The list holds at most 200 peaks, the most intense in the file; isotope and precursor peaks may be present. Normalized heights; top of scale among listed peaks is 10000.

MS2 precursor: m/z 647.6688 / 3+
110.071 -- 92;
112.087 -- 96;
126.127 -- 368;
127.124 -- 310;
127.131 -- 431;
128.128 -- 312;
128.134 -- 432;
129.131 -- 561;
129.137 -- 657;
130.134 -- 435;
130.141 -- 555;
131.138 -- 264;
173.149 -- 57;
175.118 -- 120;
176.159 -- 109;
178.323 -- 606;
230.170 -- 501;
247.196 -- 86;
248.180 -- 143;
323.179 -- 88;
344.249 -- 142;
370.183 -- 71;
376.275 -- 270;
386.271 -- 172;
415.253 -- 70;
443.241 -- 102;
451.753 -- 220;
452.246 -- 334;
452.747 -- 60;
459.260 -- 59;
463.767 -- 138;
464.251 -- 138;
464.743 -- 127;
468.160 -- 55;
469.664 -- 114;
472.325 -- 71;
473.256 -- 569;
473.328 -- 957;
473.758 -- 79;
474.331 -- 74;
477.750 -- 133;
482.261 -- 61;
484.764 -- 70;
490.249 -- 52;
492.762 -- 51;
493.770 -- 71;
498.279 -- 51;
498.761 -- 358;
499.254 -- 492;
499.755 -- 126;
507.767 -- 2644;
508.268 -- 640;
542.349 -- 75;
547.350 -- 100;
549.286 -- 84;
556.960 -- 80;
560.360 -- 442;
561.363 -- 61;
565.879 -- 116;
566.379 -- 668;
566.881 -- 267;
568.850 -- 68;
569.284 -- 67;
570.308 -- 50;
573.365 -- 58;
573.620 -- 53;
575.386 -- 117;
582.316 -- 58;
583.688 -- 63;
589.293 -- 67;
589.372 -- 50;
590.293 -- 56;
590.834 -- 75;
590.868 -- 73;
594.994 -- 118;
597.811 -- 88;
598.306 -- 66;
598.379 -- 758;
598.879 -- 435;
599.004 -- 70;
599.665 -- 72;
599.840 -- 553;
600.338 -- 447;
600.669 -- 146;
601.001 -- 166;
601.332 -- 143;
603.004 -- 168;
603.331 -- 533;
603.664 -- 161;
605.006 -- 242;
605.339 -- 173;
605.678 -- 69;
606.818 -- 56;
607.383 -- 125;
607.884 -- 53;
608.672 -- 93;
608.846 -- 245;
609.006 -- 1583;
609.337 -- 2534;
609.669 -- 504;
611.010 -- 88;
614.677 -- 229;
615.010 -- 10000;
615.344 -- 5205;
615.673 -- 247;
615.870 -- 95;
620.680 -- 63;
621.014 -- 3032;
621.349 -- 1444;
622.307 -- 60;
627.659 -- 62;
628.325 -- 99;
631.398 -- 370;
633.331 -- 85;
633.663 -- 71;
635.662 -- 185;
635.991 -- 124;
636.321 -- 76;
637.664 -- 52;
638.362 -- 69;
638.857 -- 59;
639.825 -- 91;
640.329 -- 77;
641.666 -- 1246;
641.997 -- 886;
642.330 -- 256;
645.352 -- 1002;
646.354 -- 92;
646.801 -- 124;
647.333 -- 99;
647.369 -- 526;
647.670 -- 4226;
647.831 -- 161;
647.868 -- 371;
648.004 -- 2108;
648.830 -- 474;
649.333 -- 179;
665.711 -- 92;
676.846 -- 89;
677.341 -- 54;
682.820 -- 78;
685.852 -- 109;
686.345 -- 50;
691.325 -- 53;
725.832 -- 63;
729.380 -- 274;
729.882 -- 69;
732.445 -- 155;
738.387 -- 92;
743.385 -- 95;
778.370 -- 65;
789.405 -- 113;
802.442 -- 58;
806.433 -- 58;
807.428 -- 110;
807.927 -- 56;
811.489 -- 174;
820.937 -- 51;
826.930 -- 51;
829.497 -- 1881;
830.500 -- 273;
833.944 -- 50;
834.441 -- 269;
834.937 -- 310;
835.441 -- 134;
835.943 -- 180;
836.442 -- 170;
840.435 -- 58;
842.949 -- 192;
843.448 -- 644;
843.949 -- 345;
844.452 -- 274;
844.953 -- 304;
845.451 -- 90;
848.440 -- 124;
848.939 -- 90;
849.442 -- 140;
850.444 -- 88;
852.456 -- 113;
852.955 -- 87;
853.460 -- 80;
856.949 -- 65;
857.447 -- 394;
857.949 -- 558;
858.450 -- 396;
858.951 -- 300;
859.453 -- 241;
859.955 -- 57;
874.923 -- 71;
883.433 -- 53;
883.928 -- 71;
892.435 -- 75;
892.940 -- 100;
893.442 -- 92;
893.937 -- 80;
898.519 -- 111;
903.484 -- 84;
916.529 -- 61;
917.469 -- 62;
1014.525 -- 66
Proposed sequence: (+229.16)-RGSDGSRS(+79.97)PTASPK(+229.16) (very strong)
Mods: a TMT 6/10/11-plex tag on the N-terminus, phosphorylation on S8 and a TMT 6/10/11-plex tag on K14; Monoisotopic mass: 1939.9882 Da; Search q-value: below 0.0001; Source protein: E3 ubiquitin-protein ligase PDZRN3 (Pdzrn3, Q69ZS0); Protein positions: 838-851; Organism: Mus musculus; Order not shown by the fragments: G2-D4, G5-S6
Interpreted peaks: 376.275 y1; 473.328 y2; 560.360 y3; 631.398 y4; 732.445 y5; 829.497 y6; 415.253 y6^2; 778.370 y13^2; 386.271 b1; 645.352 b4; 323.179 b4^2; 789.405 b6; 473.256 b7^2; 691.325 b11^2; 542.349 y3-18; 811.489 y6-18; 898.519 y7-98; 599.840 y10-98^2; 639.825 y10-18^2; 729.380 y13-98^2; 628.325 b4-17; 464.251 b7-18^2; 464.743 b7-17^2; 1014.525 b8-98; 507.767 b8-98^2; 606.818 b10-98^2; 685.852 b12-98^2; 725.832 b12-18^2; 615.010 prec-98^3; 641.666 prec-18^3; 647.670 prec^3; 468.160 int(GSRS(+79.97)); 112.087 imm(R-17); 230.170 cleaved tag; 126.127 tag reporter; 127.124 tag reporter; 127.131 tag reporter; 128.128 tag reporter; 128.134 tag reporter; 129.131 tag reporter; 129.137 tag reporter; 130.134 tag reporter; 130.141 tag reporter; 131.138 tag reporter; 473.758 b7^2+i; 474.331 y2+i; 508.268 b8-98^2+i; 561.363 y3+i; 600.338 y10-98^2+i; 615.344 prec-98^3+i; 640.329 y10-18^2+i; 641.997 prec-18^3+i; 642.330 prec-18^3+2i; 646.354 b4+i; 648.004 prec^3+i; 729.882 y13-98^2+i; 830.500 y6+i

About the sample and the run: Species: Mus musculus. Recorded for this sample: strain: C57BL/6J; material: quadriceps muscle; extract: TiO2 phosphopeptide enrichment (acetyl-lysine flow-through); sex: female; mixed groups: young, aged, aged + Corylin, pooled reference. Digestion: trypsin. Measurements were performed with Orbitrap Fusion Lumos as the instrument.